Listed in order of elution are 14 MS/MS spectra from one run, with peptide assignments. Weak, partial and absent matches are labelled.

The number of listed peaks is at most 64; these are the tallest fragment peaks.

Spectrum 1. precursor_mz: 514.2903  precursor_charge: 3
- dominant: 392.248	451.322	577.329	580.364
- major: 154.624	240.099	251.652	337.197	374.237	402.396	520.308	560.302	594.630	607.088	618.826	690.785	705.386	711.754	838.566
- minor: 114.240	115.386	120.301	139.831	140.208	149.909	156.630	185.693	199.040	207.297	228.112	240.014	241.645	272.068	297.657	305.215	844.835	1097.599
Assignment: [TMTpro]-SQGQQQEK[TMTpro]
Est. probability: 0.90
Theoretical neutral mass: 1539.8502 Da | Error: -0.7 ppm | Matched intensity: 38% | Protein: Arf-GAP domain and FG repeat-containing protein 1 (Agfg1, Q8K2K6) | Precursor neutral mass: 1539.849 Da
Peaks accounted for: tag ion 305.215 | b1 392.248 | y1 451.322 | b2 520.308 | b3-NH3 560.302 | b3 577.329 | y2 580.364 | b4 705.386

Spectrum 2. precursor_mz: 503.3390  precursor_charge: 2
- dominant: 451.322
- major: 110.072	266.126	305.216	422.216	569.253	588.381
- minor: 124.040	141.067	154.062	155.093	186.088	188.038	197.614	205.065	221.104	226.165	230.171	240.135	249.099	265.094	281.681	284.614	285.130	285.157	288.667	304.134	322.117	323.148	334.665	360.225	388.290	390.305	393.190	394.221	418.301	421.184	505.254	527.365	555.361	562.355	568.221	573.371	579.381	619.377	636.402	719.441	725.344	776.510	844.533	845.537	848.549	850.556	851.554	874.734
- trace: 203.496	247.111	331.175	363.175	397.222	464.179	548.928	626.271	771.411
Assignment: no reliable match
Precursor neutral mass: 1004.663 Da

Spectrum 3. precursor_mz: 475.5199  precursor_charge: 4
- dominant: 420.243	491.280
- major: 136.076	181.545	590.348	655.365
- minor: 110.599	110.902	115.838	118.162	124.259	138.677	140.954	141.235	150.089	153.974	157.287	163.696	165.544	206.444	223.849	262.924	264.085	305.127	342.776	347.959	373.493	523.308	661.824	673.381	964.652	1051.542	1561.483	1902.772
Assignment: [TMTpro]-DAVTYTEHAK[TMTpro]R
Est. probability: 0.70
Precursor neutral mass: 1898.050 Da
Peaks accounted for: imm Y 136.076 | b1 420.243 | b2 491.280 | y6++ 523.308 | b3 590.348 | y8++ 655.365 | b4-H2O 673.381

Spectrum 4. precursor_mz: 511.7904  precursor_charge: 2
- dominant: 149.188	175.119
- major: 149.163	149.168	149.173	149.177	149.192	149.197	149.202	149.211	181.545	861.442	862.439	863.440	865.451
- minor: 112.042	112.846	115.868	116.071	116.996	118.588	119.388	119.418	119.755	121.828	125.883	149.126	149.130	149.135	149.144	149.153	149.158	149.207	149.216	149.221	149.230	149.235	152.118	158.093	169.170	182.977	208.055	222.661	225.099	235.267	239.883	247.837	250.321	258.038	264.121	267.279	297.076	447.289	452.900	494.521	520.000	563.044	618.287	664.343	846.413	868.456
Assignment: unidentified
Precursor neutral mass: 1021.566 Da

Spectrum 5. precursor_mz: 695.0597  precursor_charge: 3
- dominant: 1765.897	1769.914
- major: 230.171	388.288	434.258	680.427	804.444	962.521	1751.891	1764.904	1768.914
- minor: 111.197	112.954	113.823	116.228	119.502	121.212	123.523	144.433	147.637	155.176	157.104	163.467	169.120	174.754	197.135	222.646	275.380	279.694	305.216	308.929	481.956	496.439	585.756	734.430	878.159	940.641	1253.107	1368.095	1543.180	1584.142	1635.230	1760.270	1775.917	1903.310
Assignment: [TMTpro]-ELQEQRDSLTQK[TMTpro]
Est. probability: 0.55
Precursor neutral mass: 2082.157 Da
Peaks accounted for: tag ion 305.216 | b1 434.258 | y3 680.427 | b4 804.444

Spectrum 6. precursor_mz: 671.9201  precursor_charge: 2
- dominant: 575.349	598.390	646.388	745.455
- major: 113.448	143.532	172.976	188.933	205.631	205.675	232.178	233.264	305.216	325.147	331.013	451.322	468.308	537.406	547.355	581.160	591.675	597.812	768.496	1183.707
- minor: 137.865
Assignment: [TMTpro]-GNVAVFK[TMTpro]
Est. probability: 0.65
Precursor neutral mass: 1341.826 Da
Peaks accounted for: tag ion 305.216 | y1 451.322 | a3 547.355 | b3 575.349 | y2 598.390 | b4 646.388 | b5 745.455 | y4 768.496

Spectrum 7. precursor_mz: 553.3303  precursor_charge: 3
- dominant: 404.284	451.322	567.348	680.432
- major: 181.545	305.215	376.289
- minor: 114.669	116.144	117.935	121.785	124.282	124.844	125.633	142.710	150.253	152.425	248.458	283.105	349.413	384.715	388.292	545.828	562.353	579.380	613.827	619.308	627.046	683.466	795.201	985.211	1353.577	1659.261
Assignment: [TMTpro]-VYLVGNEQK[TMTpro]
Est. probability: 0.85
Theoretical neutral mass: 1656.9696 Da | Error: -0.3 ppm | Matched intensity: 58% | Protein: Regulator of G-protein signaling 14 (Rgs14, P97492) | Precursor neutral mass: 1656.969 Da
Peaks accounted for: tag ion 305.215 | a1 376.289 | b1 404.284 | y1 451.322 | y2-NH3 562.353 | b2 567.348 | y2 579.380 | b3 680.432

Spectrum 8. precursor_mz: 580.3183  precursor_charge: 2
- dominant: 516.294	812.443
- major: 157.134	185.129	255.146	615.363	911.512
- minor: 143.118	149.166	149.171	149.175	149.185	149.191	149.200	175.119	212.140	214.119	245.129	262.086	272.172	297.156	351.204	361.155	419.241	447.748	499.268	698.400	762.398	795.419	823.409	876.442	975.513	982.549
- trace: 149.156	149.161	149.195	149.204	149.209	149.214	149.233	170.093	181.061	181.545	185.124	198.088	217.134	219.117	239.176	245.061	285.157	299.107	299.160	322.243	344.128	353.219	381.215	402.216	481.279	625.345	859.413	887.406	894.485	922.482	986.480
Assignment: unassigned
Precursor neutral mass: 1158.622 Da

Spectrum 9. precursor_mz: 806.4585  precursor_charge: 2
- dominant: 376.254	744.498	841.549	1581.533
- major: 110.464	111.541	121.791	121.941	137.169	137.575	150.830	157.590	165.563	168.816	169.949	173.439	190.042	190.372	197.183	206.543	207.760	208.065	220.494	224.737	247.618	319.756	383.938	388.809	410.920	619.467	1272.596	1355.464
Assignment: not identified
Precursor neutral mass: 1610.902 Da

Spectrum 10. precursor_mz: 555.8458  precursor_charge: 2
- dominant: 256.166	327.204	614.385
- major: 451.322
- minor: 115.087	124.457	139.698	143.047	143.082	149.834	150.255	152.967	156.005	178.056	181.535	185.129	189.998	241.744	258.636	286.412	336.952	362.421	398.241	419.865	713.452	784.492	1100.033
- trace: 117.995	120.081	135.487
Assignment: no confident match
Precursor neutral mass: 1109.677 Da

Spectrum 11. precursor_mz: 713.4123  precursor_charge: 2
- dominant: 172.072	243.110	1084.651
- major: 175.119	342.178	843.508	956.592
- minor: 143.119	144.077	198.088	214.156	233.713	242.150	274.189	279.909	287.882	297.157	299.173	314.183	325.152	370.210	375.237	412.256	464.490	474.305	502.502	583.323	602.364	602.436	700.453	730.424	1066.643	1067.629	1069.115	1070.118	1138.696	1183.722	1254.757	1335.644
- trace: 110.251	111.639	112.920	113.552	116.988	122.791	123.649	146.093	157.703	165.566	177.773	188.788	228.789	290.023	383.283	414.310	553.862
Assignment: none found
Precursor neutral mass: 1424.810 Da

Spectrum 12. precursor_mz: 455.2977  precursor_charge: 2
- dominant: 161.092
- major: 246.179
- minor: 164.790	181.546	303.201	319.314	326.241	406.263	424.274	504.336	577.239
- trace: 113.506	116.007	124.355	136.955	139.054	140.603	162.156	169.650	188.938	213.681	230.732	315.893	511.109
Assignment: no confident match
Precursor neutral mass: 908.581 Da

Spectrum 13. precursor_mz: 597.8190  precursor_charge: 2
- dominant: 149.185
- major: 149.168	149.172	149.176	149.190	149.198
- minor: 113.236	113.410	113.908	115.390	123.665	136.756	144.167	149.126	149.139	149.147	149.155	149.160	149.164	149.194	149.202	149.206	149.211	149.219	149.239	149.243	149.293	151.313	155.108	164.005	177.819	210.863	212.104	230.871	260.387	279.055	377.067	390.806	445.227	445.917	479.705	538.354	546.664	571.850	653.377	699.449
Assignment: unassigned
Precursor neutral mass: 1193.623 Da

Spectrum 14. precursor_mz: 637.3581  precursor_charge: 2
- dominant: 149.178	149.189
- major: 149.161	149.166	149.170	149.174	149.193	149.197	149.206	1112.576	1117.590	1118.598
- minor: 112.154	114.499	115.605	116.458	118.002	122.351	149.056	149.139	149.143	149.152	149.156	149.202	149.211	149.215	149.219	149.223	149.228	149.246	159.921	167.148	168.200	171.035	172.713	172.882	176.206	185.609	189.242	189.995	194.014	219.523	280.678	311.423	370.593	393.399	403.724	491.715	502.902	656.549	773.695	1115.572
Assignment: no confident match
Precursor neutral mass: 1272.702 Da

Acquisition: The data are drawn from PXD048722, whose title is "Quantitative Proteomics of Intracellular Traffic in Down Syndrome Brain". Sample organism: Mus musculus. Peptides were generated by digestion with trypsin. Run on Orbitrap Fusion.